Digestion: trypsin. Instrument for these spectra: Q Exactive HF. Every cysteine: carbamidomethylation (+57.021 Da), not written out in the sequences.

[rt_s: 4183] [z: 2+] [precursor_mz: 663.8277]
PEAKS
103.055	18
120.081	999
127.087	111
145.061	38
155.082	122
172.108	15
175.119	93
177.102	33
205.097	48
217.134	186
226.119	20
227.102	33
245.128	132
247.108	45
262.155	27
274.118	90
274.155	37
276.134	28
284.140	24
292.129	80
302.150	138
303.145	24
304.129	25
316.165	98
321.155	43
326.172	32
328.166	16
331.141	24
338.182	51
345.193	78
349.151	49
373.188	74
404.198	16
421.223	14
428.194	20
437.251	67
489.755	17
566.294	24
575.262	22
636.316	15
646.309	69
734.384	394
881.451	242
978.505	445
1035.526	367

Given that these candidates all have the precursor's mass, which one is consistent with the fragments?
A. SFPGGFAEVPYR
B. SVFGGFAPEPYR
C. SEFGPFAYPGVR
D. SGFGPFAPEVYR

It is D, SGFGPFAPEVYR. How many b and y ions does each candidate match? 4 for A, 2 for B, 1 for C and 12 for D.

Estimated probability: 0.99
Ions assigned: imm. F (120.081), GP-CO internal (127.087), b2 (145.061), GP internal (155.082), y1 (175.119), GF-CO internal (177.102), GF internal (205.097), PF-CO internal (217.134), PE internal (227.102), PF internal (245.128), b3-H2O (274.118), b3 (292.129), FGP internal (302.150), PFA internal (316.165), y2-NH3 (321.155), PEV internal (326.172), b4-H2O (331.141), y2 (338.182), b4 (349.151), GPFA internal (373.188), b5-H2O (428.194), y3 (437.251), y8++ (489.755), y4 (566.294), b6-H2O (575.262), y6 (734.384), y7 (881.451), y8 (978.505), y9 (1035.526)